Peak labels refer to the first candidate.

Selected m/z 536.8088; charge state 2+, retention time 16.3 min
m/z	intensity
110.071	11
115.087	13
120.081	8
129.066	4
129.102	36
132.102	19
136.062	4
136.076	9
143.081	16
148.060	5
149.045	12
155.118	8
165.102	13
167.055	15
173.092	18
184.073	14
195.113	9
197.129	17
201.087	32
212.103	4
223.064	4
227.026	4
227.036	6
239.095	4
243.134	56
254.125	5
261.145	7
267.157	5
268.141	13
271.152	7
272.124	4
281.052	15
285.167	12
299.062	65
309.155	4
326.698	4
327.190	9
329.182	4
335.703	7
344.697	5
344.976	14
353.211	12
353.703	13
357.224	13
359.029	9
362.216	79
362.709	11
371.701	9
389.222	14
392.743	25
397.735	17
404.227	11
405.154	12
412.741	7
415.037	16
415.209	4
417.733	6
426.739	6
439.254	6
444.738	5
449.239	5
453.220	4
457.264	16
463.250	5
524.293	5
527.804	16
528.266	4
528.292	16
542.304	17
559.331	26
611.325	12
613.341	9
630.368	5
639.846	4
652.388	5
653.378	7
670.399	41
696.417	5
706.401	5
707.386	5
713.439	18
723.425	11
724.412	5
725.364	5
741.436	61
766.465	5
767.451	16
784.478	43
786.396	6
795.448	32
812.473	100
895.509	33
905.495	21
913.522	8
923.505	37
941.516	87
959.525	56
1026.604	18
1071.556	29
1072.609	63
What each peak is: 812.473: b7; 941.516: b8; 362.216: b6-H2O²⁺; 1072.609: prec; 741.436: b6; 243.134: y2-H2O; 784.478: a7; 670.399: b5; 923.505: b8-H2O; 201.087: int AE; 795.448: b7-NH3; 132.102: y1; 713.439: a6; 173.092: int AE-CO; 542.304: b4; 397.735: b7-H2O²⁺; 527.804: prec-H2O²⁺; 143.081: int AA; 528.292: prec-NH3²⁺; 115.087: int AA-CO; 268.141: b2-NH3; 285.167: b2; 723.425: b6-H2O; 362.709: b6-NH3²⁺; 327.190: b5-NH3²⁺; 913.522: a8; 653.378: b5-NH3; 335.703: b5²⁺; 261.145: y2; 652.388: b5-H2O; 724.412: b6-NH3; 524.293: b4-H2O; 267.157: b2-H2O; 272.124: int AAE; 326.698: b5-H2O²⁺; 329.182: int EKA
Putative peptide: QRKEKAAEL
Reliability: 99%
Alternatives: -
Mods: none | Elemental formula: C45H81N15O15 | Mass error: -0.6 ppm | Share of listed intensity explained: 54% | Bond coverage: 6 of 8 | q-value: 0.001 | Organism: Homo sapiens | Measured neutral mass: 1071.603 Da

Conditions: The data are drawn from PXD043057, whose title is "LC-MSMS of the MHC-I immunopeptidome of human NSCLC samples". Material from Homo sapiens was analysed. The sample: material: lung tumor tissue; clinical group: non-small cell lung carcinoma; extract: MHC class I immunoprecipitation (W6/32), eluted peptides. There was no protease digestion in this experiment. Analysis was carried out on orbitrap.